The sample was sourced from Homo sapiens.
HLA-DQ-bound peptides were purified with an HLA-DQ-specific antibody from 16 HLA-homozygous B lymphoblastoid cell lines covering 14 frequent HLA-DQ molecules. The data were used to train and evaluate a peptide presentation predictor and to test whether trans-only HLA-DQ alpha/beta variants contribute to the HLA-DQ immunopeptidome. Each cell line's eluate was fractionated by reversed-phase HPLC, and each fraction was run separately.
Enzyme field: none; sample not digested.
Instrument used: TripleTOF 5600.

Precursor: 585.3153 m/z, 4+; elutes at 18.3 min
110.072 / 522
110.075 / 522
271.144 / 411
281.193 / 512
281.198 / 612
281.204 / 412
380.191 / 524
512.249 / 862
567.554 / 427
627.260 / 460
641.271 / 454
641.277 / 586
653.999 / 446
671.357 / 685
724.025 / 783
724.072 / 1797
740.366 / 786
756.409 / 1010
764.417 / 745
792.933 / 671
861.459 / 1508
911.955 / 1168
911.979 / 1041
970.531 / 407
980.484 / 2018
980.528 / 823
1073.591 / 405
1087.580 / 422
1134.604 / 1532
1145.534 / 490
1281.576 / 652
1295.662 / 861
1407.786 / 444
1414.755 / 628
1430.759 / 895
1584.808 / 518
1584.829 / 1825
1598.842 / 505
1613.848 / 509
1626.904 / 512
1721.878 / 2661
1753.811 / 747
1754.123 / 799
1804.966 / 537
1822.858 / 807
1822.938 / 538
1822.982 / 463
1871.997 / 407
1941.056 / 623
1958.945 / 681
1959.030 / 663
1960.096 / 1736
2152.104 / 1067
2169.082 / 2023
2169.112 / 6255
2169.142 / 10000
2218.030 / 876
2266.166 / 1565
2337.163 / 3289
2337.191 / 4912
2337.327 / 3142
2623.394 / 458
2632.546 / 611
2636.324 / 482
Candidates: {"APPIHTHGLIREYIVEYSRS": "99%"}
Modified residues: none
Theoretical neutral mass: 2337.2230 Da
Cleavages seen: 11 of 19
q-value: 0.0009
Order not fixed by the main ion series: P2-I4, I10-R11, E12-I14, Y17-S20
Annotated peaks: 512.249 (y4) | 641.277 (y5) | 740.366 (y6) | 1145.534 (y9) | 1414.755 (y11) | 764.417 (y12 2+) | 1584.829 (y13) | 792.933 (y13 2+) | 1721.878 (y14) | 861.459 (y14 2+) | 1822.938 (y15) | 911.979 (y15 2+) | 653.999 (y16 3+) | 756.409 (y19 3+) | 567.554 (y19 4+) | 271.144 (b8 3+) | 1804.966 (y15-H2O) | 2152.104 (y18-H2O) | 110.072 (immonium H)